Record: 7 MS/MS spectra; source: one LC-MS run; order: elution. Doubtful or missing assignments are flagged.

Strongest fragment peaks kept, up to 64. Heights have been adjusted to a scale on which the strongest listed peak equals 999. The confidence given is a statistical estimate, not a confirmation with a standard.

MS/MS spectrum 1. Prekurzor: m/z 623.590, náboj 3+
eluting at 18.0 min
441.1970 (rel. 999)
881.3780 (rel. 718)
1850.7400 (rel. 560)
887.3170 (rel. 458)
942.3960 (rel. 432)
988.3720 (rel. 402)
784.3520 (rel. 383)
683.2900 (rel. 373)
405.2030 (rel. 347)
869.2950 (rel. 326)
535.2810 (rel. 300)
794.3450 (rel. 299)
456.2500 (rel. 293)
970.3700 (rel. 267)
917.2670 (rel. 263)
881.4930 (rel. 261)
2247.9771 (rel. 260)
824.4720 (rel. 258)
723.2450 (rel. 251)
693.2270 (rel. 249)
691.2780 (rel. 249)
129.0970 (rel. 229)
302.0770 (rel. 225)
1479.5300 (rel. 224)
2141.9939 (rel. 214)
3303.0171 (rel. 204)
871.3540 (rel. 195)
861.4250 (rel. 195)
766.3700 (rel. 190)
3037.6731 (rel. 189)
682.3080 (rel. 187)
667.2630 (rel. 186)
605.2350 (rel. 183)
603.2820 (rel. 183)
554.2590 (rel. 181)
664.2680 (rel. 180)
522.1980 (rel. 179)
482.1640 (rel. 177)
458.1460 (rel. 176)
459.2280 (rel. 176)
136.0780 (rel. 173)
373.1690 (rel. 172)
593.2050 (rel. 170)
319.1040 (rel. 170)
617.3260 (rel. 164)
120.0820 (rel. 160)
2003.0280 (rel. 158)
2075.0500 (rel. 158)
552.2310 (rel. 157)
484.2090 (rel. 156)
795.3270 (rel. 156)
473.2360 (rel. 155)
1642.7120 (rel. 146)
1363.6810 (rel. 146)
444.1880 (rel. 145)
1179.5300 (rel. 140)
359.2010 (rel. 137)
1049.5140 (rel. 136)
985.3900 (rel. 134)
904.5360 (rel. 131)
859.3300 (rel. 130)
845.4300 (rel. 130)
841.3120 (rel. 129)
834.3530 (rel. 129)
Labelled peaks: immonium Y = 136.08 | b4 = 373.17 | b6 = 667.26 | y12^2 = 683.29 | y8-18 = 841.31 | y8 = 859.33 | b8 = 881.38 | y9-18 = 970.37 | y9 = 988.37 | y13-17 = 1479.53
Candidates: {"VSGEMYTLEHNDGSQSD": 0.85}
Chemical formula: C75H113N21O33S
Calculated monoisotopic mass: 1867.7530 Da
From protein: Regulating synaptic membrane exocytosis protein 1 (RIMS1, Q86UR5)
Residues: 1401-1417

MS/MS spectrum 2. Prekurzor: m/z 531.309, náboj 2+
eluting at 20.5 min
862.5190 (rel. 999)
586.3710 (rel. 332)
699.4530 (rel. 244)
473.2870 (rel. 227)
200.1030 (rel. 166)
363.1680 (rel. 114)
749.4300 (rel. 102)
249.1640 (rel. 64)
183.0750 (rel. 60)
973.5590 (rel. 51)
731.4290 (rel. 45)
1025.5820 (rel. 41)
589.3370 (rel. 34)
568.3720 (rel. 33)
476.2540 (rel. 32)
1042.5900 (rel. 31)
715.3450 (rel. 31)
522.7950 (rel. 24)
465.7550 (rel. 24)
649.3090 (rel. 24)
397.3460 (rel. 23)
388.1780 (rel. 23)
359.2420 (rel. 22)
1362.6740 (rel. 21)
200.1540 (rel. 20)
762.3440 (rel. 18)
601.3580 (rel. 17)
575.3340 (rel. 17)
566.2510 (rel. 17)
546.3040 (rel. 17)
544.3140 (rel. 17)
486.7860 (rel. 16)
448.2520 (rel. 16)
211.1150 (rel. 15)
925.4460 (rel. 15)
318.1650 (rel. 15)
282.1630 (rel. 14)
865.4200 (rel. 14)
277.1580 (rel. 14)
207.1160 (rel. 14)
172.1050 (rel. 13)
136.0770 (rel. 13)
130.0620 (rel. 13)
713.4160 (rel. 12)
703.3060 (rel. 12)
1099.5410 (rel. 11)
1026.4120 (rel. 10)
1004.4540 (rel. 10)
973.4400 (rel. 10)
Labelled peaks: immonium Y = 136.08 | b2-17 = 183.08 | b2 = 200.10 | internal YL-28 = 249.16 | internal YL = 277.16 | y3 = 359.24 | b3 = 363.17 | a4 = 448.25 | y4 = 473.29 | b4 = 476.25 | precursor-17^2 = 522.80 | y5 = 586.37 | b5 = 589.34 | y6 = 699.45 | y7 = 862.52 | y8-17 = 973.56
Candidates: {"AQYLINARL": 0.98}
Chemical formula: C48H80N14O13
Calculated monoisotopic mass: 1060.6029 Da

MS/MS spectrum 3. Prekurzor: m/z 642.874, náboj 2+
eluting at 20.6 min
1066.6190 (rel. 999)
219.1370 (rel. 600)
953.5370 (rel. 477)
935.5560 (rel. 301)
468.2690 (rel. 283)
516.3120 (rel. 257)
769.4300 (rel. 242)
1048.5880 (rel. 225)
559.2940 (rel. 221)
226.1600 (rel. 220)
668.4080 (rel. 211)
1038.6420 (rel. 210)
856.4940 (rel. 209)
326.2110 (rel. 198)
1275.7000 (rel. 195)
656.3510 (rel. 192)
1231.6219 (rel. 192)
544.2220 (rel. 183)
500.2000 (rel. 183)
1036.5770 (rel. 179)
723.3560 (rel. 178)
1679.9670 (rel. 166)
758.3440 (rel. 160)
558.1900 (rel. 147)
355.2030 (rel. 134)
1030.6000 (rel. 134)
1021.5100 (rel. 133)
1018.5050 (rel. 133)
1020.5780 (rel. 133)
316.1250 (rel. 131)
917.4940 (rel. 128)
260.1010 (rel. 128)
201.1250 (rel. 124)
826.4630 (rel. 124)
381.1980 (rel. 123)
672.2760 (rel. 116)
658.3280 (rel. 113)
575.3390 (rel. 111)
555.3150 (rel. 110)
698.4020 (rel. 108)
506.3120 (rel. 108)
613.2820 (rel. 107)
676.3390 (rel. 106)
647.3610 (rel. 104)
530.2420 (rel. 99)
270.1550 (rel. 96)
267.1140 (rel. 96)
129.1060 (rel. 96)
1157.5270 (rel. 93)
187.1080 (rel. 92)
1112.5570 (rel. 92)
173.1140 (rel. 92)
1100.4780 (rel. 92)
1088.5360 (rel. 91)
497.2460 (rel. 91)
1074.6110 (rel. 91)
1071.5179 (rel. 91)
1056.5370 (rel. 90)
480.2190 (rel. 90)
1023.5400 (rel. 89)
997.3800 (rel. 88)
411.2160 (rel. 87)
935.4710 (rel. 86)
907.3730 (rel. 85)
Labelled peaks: b2 = 201.13 | y2 = 219.14 | b3-18 = 270.16 | internal SAPV = 355.20 | b6 = 555.32 | b7 = 656.35 | b9 = 856.49 | b10 = 953.54 | b11-18 = 1048.59 | b11 = 1066.62
Candidates: {"VTSAPVTSLPLVT": 0.80, "LAQTELLPSLIS": 0.05}

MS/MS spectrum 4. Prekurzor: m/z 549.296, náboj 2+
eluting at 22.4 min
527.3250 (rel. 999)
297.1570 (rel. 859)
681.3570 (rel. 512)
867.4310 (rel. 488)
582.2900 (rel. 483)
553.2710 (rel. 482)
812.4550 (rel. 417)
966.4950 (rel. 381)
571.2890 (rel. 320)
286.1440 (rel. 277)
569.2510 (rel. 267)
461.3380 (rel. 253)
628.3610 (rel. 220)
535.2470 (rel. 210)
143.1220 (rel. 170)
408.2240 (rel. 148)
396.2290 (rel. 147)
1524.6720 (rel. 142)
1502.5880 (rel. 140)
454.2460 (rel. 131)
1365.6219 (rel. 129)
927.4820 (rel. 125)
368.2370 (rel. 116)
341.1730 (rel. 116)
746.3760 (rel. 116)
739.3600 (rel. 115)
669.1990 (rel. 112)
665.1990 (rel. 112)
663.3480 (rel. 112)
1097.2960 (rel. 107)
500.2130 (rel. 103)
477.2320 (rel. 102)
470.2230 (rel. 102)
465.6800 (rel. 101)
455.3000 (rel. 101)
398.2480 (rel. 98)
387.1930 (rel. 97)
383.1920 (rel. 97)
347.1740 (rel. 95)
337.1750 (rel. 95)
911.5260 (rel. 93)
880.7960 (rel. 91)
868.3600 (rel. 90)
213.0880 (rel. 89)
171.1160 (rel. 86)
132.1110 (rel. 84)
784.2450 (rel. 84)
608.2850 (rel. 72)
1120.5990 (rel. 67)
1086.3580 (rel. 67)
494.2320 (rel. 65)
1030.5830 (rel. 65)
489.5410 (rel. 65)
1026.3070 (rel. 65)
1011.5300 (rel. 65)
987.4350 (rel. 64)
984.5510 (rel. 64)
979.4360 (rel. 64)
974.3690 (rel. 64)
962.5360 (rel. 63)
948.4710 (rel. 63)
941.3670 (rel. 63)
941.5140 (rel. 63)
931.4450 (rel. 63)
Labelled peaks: a2 = 143.12 | b2 = 171.12 | b3 = 286.14 | internal PAQ = 297.16 | b4 = 383.19 | internal PAQV = 396.23 | b5 = 470.22 | y5 = 527.33 | b6-18 = 553.27 | b6 = 571.29 | internal PSTPAQ = 582.29 | y6 = 628.36 | b8 = 739.36 | y8 = 812.46 | b9 = 867.43 | y9 = 927.48 | b10-18 = 948.47 | b10 = 966.50
Candidates: {"GLDPSTPAQVI": 0.95}
Chemical formula: C48H80N12O17
Calculated monoisotopic mass: 1096.5764 Da
From protein: Phosphatidate phosphatase LPIN1 (LPIN1, Q14693)
Residues: 130-140

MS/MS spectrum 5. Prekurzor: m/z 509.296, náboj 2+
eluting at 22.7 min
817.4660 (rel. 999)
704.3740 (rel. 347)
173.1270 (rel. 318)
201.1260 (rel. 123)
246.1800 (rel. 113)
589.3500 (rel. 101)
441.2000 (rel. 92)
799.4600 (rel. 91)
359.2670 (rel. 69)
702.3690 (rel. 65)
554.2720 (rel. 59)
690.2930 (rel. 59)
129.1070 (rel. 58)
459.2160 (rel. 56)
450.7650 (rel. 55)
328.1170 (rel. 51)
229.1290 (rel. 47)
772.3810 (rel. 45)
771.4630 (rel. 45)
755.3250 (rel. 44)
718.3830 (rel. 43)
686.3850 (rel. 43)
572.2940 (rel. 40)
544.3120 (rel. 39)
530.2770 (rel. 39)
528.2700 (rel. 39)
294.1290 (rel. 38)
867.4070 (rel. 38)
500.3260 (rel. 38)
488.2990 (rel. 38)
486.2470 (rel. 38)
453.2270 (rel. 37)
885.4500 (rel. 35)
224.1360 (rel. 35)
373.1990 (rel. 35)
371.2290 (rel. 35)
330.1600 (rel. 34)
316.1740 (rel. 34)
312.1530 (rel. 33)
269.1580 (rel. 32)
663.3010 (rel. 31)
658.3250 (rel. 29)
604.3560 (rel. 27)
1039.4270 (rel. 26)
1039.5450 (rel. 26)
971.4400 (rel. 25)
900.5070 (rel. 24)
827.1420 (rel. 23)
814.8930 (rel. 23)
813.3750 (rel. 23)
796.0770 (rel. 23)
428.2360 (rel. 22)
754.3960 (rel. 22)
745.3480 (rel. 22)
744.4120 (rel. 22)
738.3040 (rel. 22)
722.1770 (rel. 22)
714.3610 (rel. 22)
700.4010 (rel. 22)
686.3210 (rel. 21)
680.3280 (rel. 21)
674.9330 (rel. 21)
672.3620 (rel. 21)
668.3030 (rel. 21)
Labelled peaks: a2 = 173.13 | b2 = 201.13 | y2 = 246.18 | internal IDT-18 = 312.15 | internal IDT = 330.16 | y3 = 359.27 | internal ELK = 371.23 | b8^2 = 450.77 | y4 = 488.30 | b5 = 530.28 | y5 = 589.35 | y6-18 = 686.39 | y6 = 704.37 | a7 = 744.41 | b7-18 = 754.40 | b7 = 772.38 | y7-18 = 799.46 | y7 = 817.47 | b8 = 900.51
Candidates: {"SIIDTELKV": 0.85, "SLEELSKLV": 0.15}
Chemical formula: C45H80N10O16
Calculated monoisotopic mass: 1016.5754 Da
From protein: Pachytene checkpoint protein 2 homolog (TRIP13, Q15645)
Residues: 74-82

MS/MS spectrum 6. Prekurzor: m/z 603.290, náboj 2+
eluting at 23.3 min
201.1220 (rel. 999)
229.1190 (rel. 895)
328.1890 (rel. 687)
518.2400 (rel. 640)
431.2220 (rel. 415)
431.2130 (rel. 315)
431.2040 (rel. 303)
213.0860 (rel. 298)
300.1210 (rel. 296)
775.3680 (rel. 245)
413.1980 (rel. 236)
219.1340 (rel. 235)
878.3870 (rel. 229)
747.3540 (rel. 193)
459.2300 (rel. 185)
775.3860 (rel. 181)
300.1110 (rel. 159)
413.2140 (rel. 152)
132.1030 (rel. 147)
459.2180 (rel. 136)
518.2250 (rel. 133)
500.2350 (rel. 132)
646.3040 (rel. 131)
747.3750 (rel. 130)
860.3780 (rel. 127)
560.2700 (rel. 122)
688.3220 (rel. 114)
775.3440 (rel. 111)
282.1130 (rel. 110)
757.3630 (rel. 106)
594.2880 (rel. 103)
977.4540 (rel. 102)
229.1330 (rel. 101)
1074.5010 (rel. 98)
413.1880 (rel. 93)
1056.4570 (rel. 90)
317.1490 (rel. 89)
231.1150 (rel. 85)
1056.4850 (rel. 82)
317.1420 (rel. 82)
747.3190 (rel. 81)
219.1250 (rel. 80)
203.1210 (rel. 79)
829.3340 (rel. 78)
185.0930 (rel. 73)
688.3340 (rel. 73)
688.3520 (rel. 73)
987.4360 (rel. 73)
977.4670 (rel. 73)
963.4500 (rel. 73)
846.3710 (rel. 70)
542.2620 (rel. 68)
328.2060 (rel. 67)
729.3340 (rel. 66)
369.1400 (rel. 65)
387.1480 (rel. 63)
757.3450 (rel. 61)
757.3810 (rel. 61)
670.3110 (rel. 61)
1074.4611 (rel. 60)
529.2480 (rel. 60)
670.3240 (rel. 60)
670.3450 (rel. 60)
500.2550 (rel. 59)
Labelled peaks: y1 = 132.10 | internal SP = 185.09 | a2 = 201.12 | internal VM-28 = 203.12 | internal PD = 213.09 | y2 = 219.13 | b2 = 229.12 | internal VM = 231.12 | internal SPD-18 = 282.11 | internal SPD = 300.12 | internal TQS = 317.15 | b3 = 328.19 | internal SPDS = 387.15 | y4-18 = 413.20 | y4 = 431.21 | b4 = 459.23 | y5-18 = 500.24 | y5 = 518.24 | b5-18 = 542.26 | b5 = 560.27 | precursor-18^2 = 594.29 | y6 = 646.30 | b6-18 = 670.32 | b6 = 688.33 | y7-18 = 729.33 | y7 = 747.35 | a7 = 747.38 | b7-18 = 757.36 | b7 = 775.37 | y8-18 = 860.38 | y8 = 878.39 | y9 = 977.47 | b9 = 987.44 | b10-18 = 1056.46 | b10 = 1074.46
Candidates: {"DIVMTQSPDSL": 0.99}
Chemical formula: C50H84N12O20S
Calculated monoisotopic mass: 1204.5646 Da
From protein: Immunoglobulin kappa variable 4-1 (IGKV4-1, P06312)
Residues: 21-31

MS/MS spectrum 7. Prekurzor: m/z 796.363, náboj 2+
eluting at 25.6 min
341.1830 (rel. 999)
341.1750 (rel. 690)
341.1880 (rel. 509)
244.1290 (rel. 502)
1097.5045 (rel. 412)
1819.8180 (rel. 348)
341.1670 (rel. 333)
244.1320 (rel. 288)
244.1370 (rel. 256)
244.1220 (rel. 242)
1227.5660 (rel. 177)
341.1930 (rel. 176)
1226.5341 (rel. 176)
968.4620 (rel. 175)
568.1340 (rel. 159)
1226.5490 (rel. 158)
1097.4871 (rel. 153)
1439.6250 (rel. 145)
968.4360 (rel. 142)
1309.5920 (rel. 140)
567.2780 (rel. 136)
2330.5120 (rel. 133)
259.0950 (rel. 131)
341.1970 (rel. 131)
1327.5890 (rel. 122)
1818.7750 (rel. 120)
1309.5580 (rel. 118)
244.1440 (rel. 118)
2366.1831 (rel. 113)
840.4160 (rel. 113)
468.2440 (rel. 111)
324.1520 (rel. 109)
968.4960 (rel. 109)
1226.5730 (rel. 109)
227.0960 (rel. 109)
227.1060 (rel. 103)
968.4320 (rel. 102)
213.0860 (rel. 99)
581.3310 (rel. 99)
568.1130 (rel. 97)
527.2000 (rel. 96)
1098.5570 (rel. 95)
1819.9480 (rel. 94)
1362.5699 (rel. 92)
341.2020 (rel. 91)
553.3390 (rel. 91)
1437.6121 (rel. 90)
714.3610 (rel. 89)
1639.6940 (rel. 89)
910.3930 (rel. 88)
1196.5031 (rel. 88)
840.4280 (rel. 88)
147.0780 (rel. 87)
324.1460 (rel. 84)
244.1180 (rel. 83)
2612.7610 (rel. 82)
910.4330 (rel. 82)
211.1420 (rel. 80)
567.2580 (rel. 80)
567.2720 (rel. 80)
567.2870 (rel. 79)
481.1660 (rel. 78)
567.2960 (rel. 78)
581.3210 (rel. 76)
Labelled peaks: none
Candidates: unknown

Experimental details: Sampled organism(s): Homo sapiens. The experiment did not involve protease digestion of the sample. Tandem mass spectra were obtained on TripleTOF 5600.